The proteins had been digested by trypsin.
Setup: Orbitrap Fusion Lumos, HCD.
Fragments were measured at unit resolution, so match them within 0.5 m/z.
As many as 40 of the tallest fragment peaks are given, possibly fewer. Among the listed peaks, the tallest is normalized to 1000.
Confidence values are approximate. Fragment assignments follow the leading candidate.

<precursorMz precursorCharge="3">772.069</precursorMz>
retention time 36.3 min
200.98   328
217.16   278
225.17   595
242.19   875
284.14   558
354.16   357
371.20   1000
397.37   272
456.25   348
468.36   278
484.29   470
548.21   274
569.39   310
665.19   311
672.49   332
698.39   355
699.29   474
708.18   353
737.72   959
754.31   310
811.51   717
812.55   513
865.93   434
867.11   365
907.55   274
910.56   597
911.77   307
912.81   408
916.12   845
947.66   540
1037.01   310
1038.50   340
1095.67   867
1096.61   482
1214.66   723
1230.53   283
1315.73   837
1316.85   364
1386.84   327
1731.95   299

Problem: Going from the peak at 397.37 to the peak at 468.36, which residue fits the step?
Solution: The interval measures 70.99 and matches alanine (A), residue mass 71.04.

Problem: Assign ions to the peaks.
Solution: 225.17: b2-NH3 | 242.19: b2 | 284.14: y2 | 354.16: b3-NH3 | 371.20: b3 | 397.37: y3 | 468.36: y4 | 484.29: b4 | 548.21: y10(2+) | 569.39: y5 | 698.39: y6 | 811.51: y7 | 910.56: y8 | 916.12: y17(2+) | 1037.01: y19(2+) | 1038.50: y9 | 1095.67: y10 | 1096.61: y10 isotope | 1315.73: y12 | 1316.85: y12 isotope | 1386.84: y13 | 1731.95: y16

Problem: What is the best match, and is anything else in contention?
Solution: LQEIVTDEAGYGQVLETAIHK, probability 0.99

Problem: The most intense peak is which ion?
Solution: m/z 371.20: b3, the first 3 residues (LQE), charge 1+.

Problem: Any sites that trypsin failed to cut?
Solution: None were missed.

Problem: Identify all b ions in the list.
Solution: b2, b3 and b4.

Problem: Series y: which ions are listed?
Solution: y2, y3, y4, y5, y6, y7, y8, y9, y10, y12, y13, y16, y17 and y19.